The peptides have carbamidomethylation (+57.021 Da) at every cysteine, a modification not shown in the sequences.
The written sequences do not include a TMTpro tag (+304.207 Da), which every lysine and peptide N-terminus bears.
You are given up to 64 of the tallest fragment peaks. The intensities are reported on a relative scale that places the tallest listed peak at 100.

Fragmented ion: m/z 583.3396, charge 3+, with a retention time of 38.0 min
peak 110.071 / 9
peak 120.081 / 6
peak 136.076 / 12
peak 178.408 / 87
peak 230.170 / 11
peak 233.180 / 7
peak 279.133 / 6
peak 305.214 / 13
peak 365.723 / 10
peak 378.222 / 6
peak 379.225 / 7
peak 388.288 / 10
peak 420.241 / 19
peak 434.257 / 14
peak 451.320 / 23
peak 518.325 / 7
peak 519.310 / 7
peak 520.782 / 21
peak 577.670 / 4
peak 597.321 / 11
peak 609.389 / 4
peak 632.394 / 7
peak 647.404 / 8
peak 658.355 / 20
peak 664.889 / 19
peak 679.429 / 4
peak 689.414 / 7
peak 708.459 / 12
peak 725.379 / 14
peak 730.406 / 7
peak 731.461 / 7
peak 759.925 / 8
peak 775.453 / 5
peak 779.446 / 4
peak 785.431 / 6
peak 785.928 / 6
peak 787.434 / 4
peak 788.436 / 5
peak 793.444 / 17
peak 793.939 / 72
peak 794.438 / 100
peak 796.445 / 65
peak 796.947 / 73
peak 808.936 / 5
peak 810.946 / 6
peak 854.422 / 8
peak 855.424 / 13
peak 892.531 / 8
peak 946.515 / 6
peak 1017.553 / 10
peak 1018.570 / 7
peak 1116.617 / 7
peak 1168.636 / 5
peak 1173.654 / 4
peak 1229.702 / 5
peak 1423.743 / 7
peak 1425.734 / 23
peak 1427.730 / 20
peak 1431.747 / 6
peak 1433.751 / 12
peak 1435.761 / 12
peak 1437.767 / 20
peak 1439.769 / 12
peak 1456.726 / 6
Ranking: {"DVLVATDVASK with a sodium ion in place of a proton (+21.982 Da); the site is not settled": 0.40}
Neutral mass: 1746.997 Da
Labelled peaks: y1 = 451.320, b1 = 420.241, y10²⁺ = 664.889, tag ion = 305.214, y4 = 708.459, y7 = 1017.553, b2 = 519.310, b4 = 731.461, y8 = 1116.617, b3 = 632.394, y6 = 946.515, y9 = 1229.702, parent-NH3³⁺ = 577.670, y3 = 609.389

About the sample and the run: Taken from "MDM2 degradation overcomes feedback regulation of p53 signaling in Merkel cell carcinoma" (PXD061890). The sample comes from Homo sapiens. Proteins were subjected to digestion with trypsin. Setup: Orbitrap Fusion Lumos, HCD.